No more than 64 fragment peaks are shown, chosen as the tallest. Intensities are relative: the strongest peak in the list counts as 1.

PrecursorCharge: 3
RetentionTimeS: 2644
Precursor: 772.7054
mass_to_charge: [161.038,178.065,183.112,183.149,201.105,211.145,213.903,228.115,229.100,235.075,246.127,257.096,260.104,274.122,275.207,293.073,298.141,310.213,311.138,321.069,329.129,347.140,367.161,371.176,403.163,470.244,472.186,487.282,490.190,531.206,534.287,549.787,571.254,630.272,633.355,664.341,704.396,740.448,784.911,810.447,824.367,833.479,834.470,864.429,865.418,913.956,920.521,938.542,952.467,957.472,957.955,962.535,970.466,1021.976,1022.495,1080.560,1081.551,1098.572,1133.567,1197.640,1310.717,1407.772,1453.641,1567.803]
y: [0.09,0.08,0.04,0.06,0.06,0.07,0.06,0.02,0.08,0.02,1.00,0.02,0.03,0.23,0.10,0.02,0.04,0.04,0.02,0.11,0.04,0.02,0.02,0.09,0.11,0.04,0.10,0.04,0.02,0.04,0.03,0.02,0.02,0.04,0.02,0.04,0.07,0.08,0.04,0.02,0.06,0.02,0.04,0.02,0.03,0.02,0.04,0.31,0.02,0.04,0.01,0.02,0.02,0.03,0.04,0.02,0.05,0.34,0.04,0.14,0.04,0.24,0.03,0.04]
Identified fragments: y2 +KK = 275.21; y4 +PD = 487.28; y6 +PR = 740.45; y8 +PT = 938.54; y9 +C[Carbamidomethyl] = 1098.57; y9++ = 549.79; y10 +V = 1197.64; y11 +L = 1310.72; y12 +P = 1407.77; y12++ = 704.40; y13 +C[Carbamidomethyl] = 1567.80; y14++ +C[Carbamidomethyl] = 864.43; y15++ +V = 913.96; y16++ +S = 957.47; b2 +C[Carbamidomethyl]I = 274.12; b3 +E = 403.16; b4 +S = 490.19; y8-H2O = 920.52; y9-H2O = 1080.56; y9-NH3 = 1081.55; b4-H2O = 472.19; b5-H2O = 571.25; a2 = 246.13; int. PL-CO = 183.15; int. PL = 211.15; int. VC[Carbamidomethyl] = 260.10; int. C[Carbamidomethyl]C[Carbamidomethyl]-CO = 293.07; int. PLV = 310.21; int. C[Carbamidomethyl]C[Carbamidomethyl] = 321.07; int. SVC[Carbamidomethyl]-H2O = 329.13; int. SVC[Carbamidomethyl] = 347.14; int. C[Carbamidomethyl]PL = 371.18; int. C[Carbamidomethyl]PLV = 470.24; int. C[Carbamidomethyl]C[Carbamidomethyl]PL = 531.21; int. PTPRPD = 664.34
Peptide call: C[Carbamidomethyl]IESVC[Carbamidomethyl]C[Carbamidomethyl]PLVC[Carbamidomethyl]PTPRPDKK [very high]
Modified residues: carbamidomethylation on C1, carbamidomethylation on C6, carbamidomethylation on C7 and carbamidomethylation on C11
Calculated monoisotopic mass: 2315.0895 Da
Bonds covered: 13 of 18
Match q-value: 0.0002
Protein match: WAP domain-containing protein (DPMN_097760, A0A9D4R4U9)
Residues: 259-277
Observed mass: 2315.094 Da
Residues whose order the peaks leave open: C1-I2, P12-T13, P14-R15, P16-D17

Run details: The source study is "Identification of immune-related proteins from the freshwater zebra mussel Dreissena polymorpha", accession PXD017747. Sample origin: Dreissena polymorpha. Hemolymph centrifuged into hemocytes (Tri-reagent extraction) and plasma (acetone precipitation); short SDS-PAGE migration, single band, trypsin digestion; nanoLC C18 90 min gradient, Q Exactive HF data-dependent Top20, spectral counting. Cleaved with trypsin. The peptides were measured on Q Exactive HF.